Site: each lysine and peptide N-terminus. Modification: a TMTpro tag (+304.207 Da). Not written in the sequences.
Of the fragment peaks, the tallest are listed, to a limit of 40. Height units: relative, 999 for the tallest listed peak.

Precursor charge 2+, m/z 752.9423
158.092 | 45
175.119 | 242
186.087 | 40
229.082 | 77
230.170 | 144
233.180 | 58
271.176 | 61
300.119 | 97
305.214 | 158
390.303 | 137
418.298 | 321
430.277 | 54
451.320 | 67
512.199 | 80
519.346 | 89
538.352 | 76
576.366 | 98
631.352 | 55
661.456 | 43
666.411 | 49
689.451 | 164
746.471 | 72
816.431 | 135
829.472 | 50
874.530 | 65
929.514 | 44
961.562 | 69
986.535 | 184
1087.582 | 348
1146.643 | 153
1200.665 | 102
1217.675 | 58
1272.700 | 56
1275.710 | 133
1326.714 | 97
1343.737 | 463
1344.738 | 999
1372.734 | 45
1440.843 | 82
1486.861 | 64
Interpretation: LTGLGQSNAALR
Probability correct: 0.99
Modified residues: only the fixed ones
Calculated mass: 1503.8694 Da
Matched intensity: 49%
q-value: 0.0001
Source protein: Golgin subfamily A member 3 (Golga3, P55937)
Protein's organism: Mus musculus
Fragment ions:
- y1-NH3, 158.09
- y1, 175.12
- int. GQ, 186.09
- y2-NH3, 271.18
- whole tag, 305.21
- a1, 390.30
- b1, 418.30
- y4, 430.28
- b2, 519.35
- b3, 576.37
- y6, 631.35
- a4, 661.46
- b4, 689.45
- b5, 746.47
- y8, 816.43
- b6, 874.53
- y9, 929.51
- b7, 961.56
- y10, 986.54
- y11, 1087.58
- b9, 1146.64
- b10, 1217.68

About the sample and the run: This one is from Mus musculus. Conditions of this sample: strain: C57BL/6J; genotype: wild type; mixed in run: ages 6, 15, 24 and 30 months. enzyme=trypsin. Source instrument: Orbitrap Fusion Lumos.